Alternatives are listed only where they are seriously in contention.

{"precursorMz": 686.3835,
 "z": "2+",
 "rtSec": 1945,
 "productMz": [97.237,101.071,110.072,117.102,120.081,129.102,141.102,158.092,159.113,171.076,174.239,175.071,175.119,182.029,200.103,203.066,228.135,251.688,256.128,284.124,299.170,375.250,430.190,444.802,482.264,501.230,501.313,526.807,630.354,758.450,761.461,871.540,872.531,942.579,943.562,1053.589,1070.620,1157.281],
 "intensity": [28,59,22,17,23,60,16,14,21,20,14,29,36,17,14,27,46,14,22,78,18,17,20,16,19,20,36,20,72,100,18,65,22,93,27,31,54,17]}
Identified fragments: 175.119 y1 +R, 501.313 y4 +VQV, 630.354 y5 +E, 758.450 y6 +K, 871.540 y7 +L, 942.579 y8 +A, 1070.620 y9 +Q, 203.066 b2 +DS, 430.190 b4 +VQ, 501.230 b5 +A, 158.092 y1-17, 1053.589 y9-17, 526.807 y9-18^2+, 284.124 b3-18, 175.071 a2, 200.103 QA internal, 228.135 VQ internal, 299.170 VQA internal, 101.071 imm(Q)
Call: DSVQALKEVQVR
Assignment confidence: very strong
Elemental formula: C58H102N18O20 | Calculated monoisotopic mass: 1370.7518 Da | Precursor error: +0.5 ppm | Share of listed intensity explained: 67% | Cleavages seen: 8 of 11 | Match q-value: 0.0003 | Protein match: C-type lectin domain family 11 member A (Clec11a, O88201) | Observed mass: 1370.752 Da | Residues whose order the peaks leave open: D1-S2, V9-V11

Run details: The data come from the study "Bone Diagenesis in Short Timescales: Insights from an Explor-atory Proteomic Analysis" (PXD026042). organism=Rattus rattus. Sample details: material: limb bone; extract: acid-insoluble guanidine hydrochloride extract. Digestion of the proteins employed trypsin. Analysis was carried out on Q Exactive HF.